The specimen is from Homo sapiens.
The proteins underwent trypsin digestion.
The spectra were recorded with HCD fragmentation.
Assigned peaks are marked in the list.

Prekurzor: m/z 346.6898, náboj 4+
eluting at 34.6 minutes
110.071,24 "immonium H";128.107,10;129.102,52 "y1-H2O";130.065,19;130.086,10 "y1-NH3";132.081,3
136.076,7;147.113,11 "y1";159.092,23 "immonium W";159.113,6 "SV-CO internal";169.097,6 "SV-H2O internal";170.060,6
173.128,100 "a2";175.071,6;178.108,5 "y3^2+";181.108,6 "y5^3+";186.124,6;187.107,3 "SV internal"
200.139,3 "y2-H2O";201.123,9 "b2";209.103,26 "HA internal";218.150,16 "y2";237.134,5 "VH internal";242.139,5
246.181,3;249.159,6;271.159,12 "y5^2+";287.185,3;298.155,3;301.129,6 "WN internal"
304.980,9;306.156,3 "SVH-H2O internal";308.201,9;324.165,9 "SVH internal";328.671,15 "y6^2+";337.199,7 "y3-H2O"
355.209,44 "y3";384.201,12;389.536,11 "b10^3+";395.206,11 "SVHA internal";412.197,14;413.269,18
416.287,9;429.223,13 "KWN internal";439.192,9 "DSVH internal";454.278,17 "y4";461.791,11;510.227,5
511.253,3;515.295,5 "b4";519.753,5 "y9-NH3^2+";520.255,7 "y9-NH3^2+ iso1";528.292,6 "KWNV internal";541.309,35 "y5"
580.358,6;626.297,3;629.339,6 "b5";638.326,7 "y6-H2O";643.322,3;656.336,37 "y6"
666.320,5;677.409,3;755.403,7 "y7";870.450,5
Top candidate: SIKWNVDSVHAK 0.99
Precursor error: -0.4 ppm | Intensity explained: 75% | Bond coverage: 9 of 11 | Protein match: Alpha-parvin (PARVA, Q9NVD7) | Organism: Homo sapiens | Measured neutral mass: 1382.730 Da | Order not shown by the fragments: S1-I2, K3-W4